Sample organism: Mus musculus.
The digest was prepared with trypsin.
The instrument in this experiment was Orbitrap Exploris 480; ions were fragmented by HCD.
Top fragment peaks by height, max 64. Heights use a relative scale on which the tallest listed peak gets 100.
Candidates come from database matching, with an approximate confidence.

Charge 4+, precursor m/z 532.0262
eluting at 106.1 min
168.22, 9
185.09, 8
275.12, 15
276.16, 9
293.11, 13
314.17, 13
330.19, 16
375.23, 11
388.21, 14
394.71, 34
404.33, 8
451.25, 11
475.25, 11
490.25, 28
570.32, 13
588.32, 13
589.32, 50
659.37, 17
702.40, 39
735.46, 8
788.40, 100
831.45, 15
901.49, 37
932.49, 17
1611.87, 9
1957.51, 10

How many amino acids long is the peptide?
18 amino acid residues.

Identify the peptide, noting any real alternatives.
* HHISIAEIYETELVDVEK: 99%

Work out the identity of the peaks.
276.16 -> y2 +EK; 375.23 -> y3 +V; 490.25 -> y4 +D; 589.32 -> y5 +V; 702.40 -> y6 +L; 831.45 -> y7 +E; 932.49 -> y8 +T; 275.12 -> b2 +HH; 388.21 -> b3 +I; 475.25 -> b4 +S; 588.32 -> b5 +I; 659.37 -> b6 +A; 330.19 -> b6++; 788.40 -> b7 +E; 394.71 -> b7++; 901.49 -> b8 +I; 451.25 -> b8++; 570.32 -> b5-H2O; 293.11 -> int YE; 314.17 -> int IAE

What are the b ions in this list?
b2, b3, b4, b5, b6, b7 and b8.

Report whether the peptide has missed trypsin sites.
Missed cleavages: none.